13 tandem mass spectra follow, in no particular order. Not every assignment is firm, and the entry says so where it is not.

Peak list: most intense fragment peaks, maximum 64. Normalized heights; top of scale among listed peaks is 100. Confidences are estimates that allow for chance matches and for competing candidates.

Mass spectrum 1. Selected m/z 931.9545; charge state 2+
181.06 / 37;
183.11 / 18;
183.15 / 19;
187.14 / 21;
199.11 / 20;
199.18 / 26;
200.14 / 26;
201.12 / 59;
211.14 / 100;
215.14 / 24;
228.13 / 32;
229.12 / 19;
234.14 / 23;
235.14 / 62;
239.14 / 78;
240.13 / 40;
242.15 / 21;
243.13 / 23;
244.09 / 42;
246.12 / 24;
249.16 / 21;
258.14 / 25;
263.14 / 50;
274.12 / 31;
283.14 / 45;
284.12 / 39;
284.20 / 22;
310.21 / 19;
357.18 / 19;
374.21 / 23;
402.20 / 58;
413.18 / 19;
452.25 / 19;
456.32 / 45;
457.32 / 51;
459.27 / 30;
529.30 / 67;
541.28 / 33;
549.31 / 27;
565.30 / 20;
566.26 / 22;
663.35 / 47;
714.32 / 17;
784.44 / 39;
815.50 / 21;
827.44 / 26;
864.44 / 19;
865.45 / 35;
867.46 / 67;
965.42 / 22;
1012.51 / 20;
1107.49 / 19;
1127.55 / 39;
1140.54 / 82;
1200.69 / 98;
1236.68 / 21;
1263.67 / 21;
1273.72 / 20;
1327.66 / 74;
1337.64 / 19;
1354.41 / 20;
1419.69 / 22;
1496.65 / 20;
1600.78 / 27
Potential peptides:
#1 YVSWSLDGQYVALM[Oxidation]SK 90%
Mods: oxidation on M14
Organism: Saccharomyces cerevisiae
Peaks accounted for:
m/z 234.14: y2
m/z 565.30: y5
m/z 827.44: y7
m/z 1012.51: y9
m/z 1127.55: y10
m/z 1327.66: y12
m/z 1600.78: y14
m/z 263.14: b2
m/z 1263.67: y12-CH4SO
m/z 235.14: a2

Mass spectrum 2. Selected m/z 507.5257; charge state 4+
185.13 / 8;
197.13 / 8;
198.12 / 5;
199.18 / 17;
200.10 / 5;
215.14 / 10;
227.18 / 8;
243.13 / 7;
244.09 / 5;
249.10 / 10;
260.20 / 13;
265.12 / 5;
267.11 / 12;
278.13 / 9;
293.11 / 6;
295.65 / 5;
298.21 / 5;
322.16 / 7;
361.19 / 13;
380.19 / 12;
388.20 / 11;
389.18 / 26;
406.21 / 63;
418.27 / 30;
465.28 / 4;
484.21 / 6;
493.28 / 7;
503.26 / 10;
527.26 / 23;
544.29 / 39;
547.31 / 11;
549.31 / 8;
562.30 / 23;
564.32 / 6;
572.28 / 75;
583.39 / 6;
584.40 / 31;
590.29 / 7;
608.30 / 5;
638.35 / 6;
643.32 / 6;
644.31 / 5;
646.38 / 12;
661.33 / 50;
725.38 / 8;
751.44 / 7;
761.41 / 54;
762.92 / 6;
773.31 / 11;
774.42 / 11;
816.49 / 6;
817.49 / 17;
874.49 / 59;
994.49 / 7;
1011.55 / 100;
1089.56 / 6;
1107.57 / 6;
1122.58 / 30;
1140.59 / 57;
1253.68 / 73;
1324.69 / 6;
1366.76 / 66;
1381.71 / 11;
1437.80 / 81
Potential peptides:
#1 KYNPSALIEHLDVESALK 99%
Mods: none
Organism: Saccharomyces cerevisiae
Peaks accounted for:
m/z 260.20: y2
m/z 418.27: y4
m/z 547.31: y5
m/z 646.38: y6
m/z 761.41: y7
m/z 874.49: y8
m/z 1011.55: y9
m/z 1140.59: y10
m/z 1253.68: y11
m/z 1366.76: y12
m/z 1437.80: y13
m/z 762.92: y14^2
m/z 406.21: b3
m/z 503.26: b4
m/z 590.29: b5
m/z 295.65: b5^2
m/z 661.33: b6
m/z 774.42: b7
m/z 1381.71: b12
m/z 1122.58: y10-H2O
m/z 388.20: b3-H2O
m/z 389.18: b3-NH3
m/z 572.28: b5-H2O
m/z 643.32: b6-H2O
m/z 644.31: b6-NH3
m/z 322.16: b6-H2O^2
m/z 562.30: a5
m/z 185.13: int. AL
m/z 199.18: int. LI-CO
m/z 215.14: int. IE-CO
m/z 227.18: int. LI
m/z 243.13: int. IE
m/z 249.10: int. EH-H2O
m/z 267.11: int. EH
m/z 298.21: int. ALI
m/z 380.19: int. IEH
m/z 493.28: int. LIEH

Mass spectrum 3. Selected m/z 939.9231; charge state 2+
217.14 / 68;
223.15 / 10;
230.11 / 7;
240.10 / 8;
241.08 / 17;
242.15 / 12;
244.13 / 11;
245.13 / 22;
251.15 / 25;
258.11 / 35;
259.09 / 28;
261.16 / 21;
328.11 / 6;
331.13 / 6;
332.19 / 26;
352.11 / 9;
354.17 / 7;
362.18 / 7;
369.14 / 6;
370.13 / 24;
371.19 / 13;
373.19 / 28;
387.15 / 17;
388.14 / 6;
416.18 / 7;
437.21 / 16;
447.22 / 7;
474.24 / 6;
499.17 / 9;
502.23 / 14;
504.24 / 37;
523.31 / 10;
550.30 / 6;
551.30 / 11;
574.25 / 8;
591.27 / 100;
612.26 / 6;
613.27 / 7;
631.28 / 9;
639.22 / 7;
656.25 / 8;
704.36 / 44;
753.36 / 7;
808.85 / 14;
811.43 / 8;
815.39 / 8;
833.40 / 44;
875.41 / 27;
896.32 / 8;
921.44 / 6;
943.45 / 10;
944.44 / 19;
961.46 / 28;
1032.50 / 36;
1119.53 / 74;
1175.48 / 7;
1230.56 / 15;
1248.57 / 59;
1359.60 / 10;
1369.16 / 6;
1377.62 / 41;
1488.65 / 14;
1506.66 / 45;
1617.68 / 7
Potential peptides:
#1 MLQEEESAQEISGDANK 99%
Mods: none
Organism: Saccharomyces cerevisiae
Peaks accounted for:
m/z 261.16: y2
m/z 332.19: y3
m/z 447.22: y4
m/z 504.24: y5
m/z 591.27: y6
m/z 704.36: y7
m/z 833.40: y8
m/z 961.46: y9
m/z 1032.50: y10
m/z 1119.53: y11
m/z 1248.57: y12
m/z 1377.62: y13
m/z 1506.66: y14
m/z 245.13: b2
m/z 373.19: b3
m/z 502.23: b4
m/z 631.28: b5
m/z 1175.48: b10
m/z 244.13: y2-NH3
m/z 574.25: y6-NH3
m/z 815.39: y8-H2O
m/z 943.45: y9-H2O
m/z 944.44: y9-NH3
m/z 1230.56: y12-H2O
m/z 1359.60: y13-H2O
m/z 1488.65: y14-H2O
m/z 1617.68: y15-NH3
m/z 808.85: y15-H2O^2
m/z 613.27: b5-H2O
m/z 217.14: a2
m/z 474.24: a4
m/z 230.11: int. QE-CO
m/z 240.10: int. QE-H2O
m/z 241.08: int. EE-H2O
m/z 242.15: int. LQ
m/z 258.11: int. QE
m/z 259.09: int. EE
m/z 331.13: int. SGDA
m/z 369.14: int. QEE-H2O
m/z 370.13: int. EEE-H2O
m/z 371.19: int. LQE
m/z 387.15: int. QEE
m/z 388.14: int. EEE
m/z 416.18: int. ESAQ

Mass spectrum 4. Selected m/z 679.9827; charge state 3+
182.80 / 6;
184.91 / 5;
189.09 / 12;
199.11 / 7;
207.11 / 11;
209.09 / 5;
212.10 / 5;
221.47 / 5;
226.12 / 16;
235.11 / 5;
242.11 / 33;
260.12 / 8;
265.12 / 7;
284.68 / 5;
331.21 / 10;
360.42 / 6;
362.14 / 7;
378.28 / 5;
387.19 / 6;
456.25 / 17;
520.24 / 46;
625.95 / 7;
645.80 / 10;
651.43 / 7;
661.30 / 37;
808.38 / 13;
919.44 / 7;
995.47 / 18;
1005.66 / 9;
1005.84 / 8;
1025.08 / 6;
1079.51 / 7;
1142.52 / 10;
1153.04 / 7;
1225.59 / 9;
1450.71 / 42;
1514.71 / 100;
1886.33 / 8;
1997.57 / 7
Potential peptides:
#1 STAYTPQFGQNHSVPM[Oxidation]EK 90%
Mods: oxidation on M16
Organism: Saccharomyces cerevisiae
Peaks accounted for:
m/z 212.10: y3^2
m/z 520.24: y4
m/z 1142.52: y10
m/z 1514.71: y13
m/z 189.09: b2
m/z 260.12: b3
m/z 808.38: b15^2
m/z 456.25: y4-CH4SO
m/z 1225.59: y11-CH4SO
m/z 1450.71: y13-CH4SO
m/z 242.11: b3-H2O
m/z 199.11: int. TP
m/z 207.11: int. AY-CO
m/z 226.12: int. PQ
m/z 235.11: int. AY
m/z 265.12: int. YT

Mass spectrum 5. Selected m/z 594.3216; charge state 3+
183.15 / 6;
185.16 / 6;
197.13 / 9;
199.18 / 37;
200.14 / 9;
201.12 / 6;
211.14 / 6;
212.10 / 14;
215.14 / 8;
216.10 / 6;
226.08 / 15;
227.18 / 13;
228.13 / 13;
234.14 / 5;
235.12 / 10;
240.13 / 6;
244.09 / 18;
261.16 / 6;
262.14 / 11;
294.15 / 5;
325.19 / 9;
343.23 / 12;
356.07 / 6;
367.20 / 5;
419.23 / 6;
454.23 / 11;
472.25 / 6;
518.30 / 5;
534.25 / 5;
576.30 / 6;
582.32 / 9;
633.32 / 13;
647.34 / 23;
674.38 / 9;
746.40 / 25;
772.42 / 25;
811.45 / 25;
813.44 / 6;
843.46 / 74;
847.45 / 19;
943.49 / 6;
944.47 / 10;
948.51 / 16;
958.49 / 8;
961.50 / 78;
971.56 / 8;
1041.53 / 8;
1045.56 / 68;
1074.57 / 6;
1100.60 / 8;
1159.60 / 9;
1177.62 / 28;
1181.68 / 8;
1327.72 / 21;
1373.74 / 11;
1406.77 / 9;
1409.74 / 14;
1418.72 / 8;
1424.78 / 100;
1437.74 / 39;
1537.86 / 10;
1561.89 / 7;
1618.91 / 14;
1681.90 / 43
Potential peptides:
#1 ENLPNLEKPIVDNASK 99%
Mods: none
Organism: Saccharomyces cerevisiae
Peaks accounted for:
m/z 234.14: y2
m/z 419.23: y4
m/z 534.25: y5
m/z 633.32: y6
m/z 746.40: y7
m/z 843.46: y8
m/z 971.56: y9
m/z 1100.60: y10
m/z 1327.72: y12
m/z 1424.78: y13
m/z 1537.86: y14
m/z 244.09: b2
m/z 454.23: b4
m/z 1406.77: y13-H2O
m/z 226.08: b2-H2O
m/z 216.10: a2
m/z 325.19: int. NLP
m/z 582.32: int. PNLEK

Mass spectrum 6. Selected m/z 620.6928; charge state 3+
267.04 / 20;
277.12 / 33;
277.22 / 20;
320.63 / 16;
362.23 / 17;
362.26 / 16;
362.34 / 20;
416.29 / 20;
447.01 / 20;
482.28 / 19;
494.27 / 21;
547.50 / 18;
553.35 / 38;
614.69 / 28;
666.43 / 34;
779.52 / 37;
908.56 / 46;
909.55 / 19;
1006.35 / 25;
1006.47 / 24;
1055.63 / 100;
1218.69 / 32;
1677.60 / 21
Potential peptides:
#1 QSLLSLYFEIIHGVLK 90%
Mods: none
Organism: Saccharomyces cerevisiae
Peaks accounted for:
m/z 416.29: y4
m/z 553.35: y5
m/z 666.43: y6
m/z 779.52: y7
m/z 908.56: y8
m/z 1055.63: y9
m/z 1218.69: y10
m/z 614.69: prec-H2O^3
m/z 277.12: int. FE

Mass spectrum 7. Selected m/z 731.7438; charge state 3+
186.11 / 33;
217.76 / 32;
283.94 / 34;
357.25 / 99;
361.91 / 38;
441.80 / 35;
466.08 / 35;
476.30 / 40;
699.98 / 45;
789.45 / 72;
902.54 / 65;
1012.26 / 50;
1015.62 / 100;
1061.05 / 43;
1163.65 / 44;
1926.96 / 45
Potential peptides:
#1 TGSILANYASSILLFDGLPLK 60%
#2 something unlisted 40%
Peaks accounted for:
m/z 357.25: y3
m/z 789.45: y7
m/z 902.54: y8
m/z 1015.62: y9

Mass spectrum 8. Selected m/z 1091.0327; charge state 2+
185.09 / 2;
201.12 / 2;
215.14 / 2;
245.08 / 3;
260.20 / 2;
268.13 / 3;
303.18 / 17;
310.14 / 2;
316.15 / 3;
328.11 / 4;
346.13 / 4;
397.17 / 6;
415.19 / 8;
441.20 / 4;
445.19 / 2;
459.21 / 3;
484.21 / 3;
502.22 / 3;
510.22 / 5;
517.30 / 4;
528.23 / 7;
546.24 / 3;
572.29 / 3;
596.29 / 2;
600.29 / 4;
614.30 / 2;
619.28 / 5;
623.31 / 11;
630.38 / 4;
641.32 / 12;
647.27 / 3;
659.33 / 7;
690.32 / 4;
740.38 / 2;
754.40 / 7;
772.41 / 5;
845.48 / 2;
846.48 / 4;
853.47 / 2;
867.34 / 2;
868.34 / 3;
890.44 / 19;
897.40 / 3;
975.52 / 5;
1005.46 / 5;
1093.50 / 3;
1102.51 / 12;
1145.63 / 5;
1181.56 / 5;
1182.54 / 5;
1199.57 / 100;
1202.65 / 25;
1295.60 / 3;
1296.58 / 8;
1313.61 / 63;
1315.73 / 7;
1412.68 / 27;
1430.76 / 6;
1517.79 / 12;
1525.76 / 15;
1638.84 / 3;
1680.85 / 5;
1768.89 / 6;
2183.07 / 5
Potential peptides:
#1 SPTESYSDIGGLESQIQEIK 90%
Mods: none
Organism: Saccharomyces cerevisiae
Peaks accounted for:
m/z 260.20: y2
m/z 517.30: y4
m/z 630.38: y5
m/z 845.48: y7
m/z 185.09: b2
m/z 415.19: b4
m/z 502.22: b5
m/z 867.34: b8
m/z 268.13: b3-H2O
m/z 397.17: b4-H2O
m/z 484.21: b5-H2O
m/z 647.27: b6-H2O

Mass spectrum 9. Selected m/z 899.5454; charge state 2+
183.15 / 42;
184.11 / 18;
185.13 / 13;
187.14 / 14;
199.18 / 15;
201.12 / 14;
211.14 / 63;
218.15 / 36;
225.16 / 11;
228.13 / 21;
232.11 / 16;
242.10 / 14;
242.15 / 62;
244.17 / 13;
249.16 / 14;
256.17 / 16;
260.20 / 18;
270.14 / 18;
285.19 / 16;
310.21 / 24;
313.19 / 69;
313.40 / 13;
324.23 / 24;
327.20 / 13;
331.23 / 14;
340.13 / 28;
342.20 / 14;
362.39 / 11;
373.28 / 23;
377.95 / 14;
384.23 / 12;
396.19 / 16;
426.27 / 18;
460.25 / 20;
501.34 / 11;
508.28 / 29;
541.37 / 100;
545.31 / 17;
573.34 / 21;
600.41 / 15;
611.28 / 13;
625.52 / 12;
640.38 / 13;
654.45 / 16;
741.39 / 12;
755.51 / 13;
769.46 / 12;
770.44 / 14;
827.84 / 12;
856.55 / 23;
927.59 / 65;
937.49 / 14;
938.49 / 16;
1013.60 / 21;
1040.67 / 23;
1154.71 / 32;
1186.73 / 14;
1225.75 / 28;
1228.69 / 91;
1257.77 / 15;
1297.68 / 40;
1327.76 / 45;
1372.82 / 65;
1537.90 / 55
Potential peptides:
#1 AVAAIFANIATTIPLIAK 99%
Mods: none
Organism: Saccharomyces cerevisiae
Peaks accounted for:
m/z 218.15: y2
m/z 331.23: y3
m/z 541.37: y5
m/z 654.45: y6
m/z 755.51: y7
m/z 856.55: y8
m/z 927.59: y9
m/z 1040.67: y10
m/z 1154.71: y11
m/z 1225.75: y12
m/z 1372.82: y13
m/z 242.15: b3
m/z 313.19: b4
m/z 426.27: b5
m/z 573.34: b6
m/z 201.12: y2-NH3
m/z 741.39: b8-NH3
m/z 285.19: a4
m/z 256.17: int. AAI
m/z 324.23: int. IPL

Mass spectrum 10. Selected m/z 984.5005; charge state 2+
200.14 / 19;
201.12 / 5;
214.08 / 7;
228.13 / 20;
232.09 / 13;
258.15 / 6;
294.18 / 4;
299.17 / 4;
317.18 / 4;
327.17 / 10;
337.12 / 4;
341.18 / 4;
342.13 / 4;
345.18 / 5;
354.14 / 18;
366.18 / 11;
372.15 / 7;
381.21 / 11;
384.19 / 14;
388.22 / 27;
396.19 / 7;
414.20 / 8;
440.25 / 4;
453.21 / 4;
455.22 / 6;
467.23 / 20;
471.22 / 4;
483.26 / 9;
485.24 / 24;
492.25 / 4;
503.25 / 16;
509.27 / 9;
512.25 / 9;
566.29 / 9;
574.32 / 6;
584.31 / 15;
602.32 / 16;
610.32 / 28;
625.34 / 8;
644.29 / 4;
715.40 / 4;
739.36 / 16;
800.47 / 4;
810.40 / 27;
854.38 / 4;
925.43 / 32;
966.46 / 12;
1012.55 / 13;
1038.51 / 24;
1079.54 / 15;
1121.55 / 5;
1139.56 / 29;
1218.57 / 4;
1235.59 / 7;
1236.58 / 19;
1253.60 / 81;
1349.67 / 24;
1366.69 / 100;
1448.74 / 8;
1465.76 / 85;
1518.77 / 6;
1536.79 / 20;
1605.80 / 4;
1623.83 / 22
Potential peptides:
#1 SGSLSAVINTLDAETQSFK 99%
Mods: none
Organism: Saccharomyces cerevisiae
Peaks accounted for:
m/z 294.18: y2
m/z 381.21: y3
m/z 509.27: y4
m/z 610.32: y5
m/z 739.36: y6
m/z 810.40: y7
m/z 925.43: y8
m/z 1038.51: y9
m/z 1139.56: y10
m/z 1253.60: y11
m/z 1366.69: y12
m/z 1465.76: y13
m/z 1536.79: y14
m/z 1623.83: y15
m/z 232.09: b3
m/z 345.18: b4
m/z 503.25: b6
m/z 602.32: b7
m/z 715.40: b8
m/z 492.25: y4-NH3
m/z 1121.55: y10-H2O
m/z 1235.59: y11-H2O
m/z 1236.58: y11-NH3
m/z 1349.67: y12-NH3
m/z 1448.74: y13-NH3
m/z 1518.77: y14-H2O
m/z 1605.80: y15-H2O
m/z 214.08: b3-H2O
m/z 327.17: b4-H2O
m/z 414.20: b5-H2O
m/z 485.24: b6-H2O
m/z 584.31: b7-H2O
m/z 317.18: a4
m/z 574.32: a7
m/z 200.14: int. IN-CO
m/z 201.12: int. SL
m/z 228.13: int. IN
m/z 258.15: int. GSL

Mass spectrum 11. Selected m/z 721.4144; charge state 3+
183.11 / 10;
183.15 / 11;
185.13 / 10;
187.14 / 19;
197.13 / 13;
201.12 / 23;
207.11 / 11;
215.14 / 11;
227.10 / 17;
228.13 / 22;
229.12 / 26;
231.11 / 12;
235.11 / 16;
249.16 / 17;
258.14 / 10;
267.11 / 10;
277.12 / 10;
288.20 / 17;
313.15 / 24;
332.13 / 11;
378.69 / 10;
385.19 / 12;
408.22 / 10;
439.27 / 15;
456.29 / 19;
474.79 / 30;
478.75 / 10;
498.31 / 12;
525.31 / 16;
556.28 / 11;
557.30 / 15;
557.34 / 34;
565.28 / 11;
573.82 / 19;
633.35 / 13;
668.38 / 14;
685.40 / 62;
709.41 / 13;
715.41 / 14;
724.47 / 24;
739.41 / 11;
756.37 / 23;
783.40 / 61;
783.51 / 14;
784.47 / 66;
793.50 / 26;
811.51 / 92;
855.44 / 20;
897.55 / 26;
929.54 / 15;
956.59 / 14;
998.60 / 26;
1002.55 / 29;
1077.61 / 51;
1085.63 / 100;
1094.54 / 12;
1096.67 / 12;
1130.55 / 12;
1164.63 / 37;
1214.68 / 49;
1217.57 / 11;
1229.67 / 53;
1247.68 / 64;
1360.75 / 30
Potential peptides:
#1 RLVELLSHESTLVQTPALR 99%
Mods: none
Organism: Saccharomyces cerevisiae
Peaks accounted for:
m/z 288.20: y2
m/z 456.29: y4
m/z 557.34: y5
m/z 685.40: y6
m/z 784.47: y7
m/z 897.55: y8
m/z 998.60: y9
m/z 1085.63: y10
m/z 1214.68: y11
m/z 498.31: b4
m/z 724.47: b6
m/z 811.51: b7
m/z 474.79: b8^2
m/z 1077.61: b9
m/z 1164.63: b10
m/z 633.35: b11^2
m/z 439.27: y4-NH3
m/z 668.38: y6-NH3
m/z 793.50: b7-H2O
m/z 573.82: b10-H2O^2
m/z 1247.68: b11-H2O
m/z 1360.75: b12-H2O
m/z 783.51: a7
m/z 715.41: prec-H2O^3
m/z 183.11: int. LS-H2O
m/z 185.13: int. AL
m/z 187.14: int. TL-CO
m/z 197.13: int. TL-H2O
m/z 201.12: int. LS
m/z 215.14: int. TL
m/z 228.13: int. VQ
m/z 229.12: int. VE
m/z 267.11: int. HE

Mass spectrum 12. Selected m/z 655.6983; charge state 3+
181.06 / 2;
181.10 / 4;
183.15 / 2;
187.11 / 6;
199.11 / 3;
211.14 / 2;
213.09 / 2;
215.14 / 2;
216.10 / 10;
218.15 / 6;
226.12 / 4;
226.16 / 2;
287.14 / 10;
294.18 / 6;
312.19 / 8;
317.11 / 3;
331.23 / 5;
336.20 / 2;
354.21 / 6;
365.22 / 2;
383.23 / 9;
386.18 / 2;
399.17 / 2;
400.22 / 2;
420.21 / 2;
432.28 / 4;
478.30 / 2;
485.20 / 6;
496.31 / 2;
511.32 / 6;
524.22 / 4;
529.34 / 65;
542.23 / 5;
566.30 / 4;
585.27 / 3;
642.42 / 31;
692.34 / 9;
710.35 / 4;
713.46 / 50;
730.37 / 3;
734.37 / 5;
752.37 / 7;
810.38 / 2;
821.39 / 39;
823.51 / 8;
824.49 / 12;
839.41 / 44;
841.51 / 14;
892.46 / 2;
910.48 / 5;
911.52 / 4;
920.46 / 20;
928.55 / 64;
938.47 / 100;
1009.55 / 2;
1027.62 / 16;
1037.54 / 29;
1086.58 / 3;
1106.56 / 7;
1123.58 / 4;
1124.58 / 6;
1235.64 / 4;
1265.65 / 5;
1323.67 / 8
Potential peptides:
#1 KPQPDWSVVSQALPTLAK 99%
Mods: none
Organism: Saccharomyces cerevisiae
Peaks accounted for:
m/z 218.15: y2
m/z 331.23: y3
m/z 432.28: y4
m/z 529.34: y5
m/z 642.42: y6
m/z 713.46: y7
m/z 841.51: y8
m/z 928.55: y9
m/z 1027.62: y10
m/z 226.16: b2
m/z 354.21: b3
m/z 566.30: b5
m/z 752.37: b6
m/z 839.41: b7
m/z 420.21: b7^2
m/z 938.47: b8
m/z 1037.54: b9
m/z 1124.58: b10
m/z 1323.67: b12
m/z 511.32: y5-H2O
m/z 823.51: y8-H2O
m/z 824.49: y8-NH3
m/z 911.52: y9-NH3
m/z 336.20: b3-H2O
m/z 821.39: b7-H2O
m/z 920.46: b8-H2O
m/z 1106.56: b10-H2O
m/z 910.48: a8
m/z 1009.55: a9
m/z 181.10: int. PT-H2O
m/z 183.15: int. LP-CO
m/z 187.11: int. SV
m/z 199.11: int. PT
m/z 211.14: int. LP
m/z 213.09: int. PD
m/z 215.14: int. TL
m/z 216.10: int. SQ
m/z 226.12: int. PQ
m/z 287.14: int. SQA
m/z 294.18: int. LPT-H2O
m/z 312.19: int. LPT
m/z 383.23: int. ALPT
m/z 399.17: int. PDW
m/z 400.22: int. SQAL
m/z 585.27: int. PDWSV

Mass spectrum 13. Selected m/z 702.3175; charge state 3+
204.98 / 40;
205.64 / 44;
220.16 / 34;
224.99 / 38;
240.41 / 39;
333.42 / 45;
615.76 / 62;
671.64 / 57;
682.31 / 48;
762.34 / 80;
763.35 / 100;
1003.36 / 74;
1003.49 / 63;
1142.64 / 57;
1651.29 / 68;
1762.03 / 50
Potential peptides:
#1 KEEDKADNANDISQEENR 60%
#2 something unlisted 40%
Peaks accounted for:
m/z 762.34: y6
m/z 615.76: b11^2

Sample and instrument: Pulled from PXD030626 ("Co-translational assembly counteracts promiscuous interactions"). The origin of the sample is Saccharomyces cerevisiae. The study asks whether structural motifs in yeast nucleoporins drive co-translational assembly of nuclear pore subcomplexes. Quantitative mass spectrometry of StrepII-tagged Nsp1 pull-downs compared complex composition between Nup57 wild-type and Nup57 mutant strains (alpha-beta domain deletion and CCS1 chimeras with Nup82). Digestion enzyme: trypsin. The data come from Orbitrap Fusion Lumos. The peak lists were processed by MaxQuant, which moves fragments of known charge to their 1+ m/z.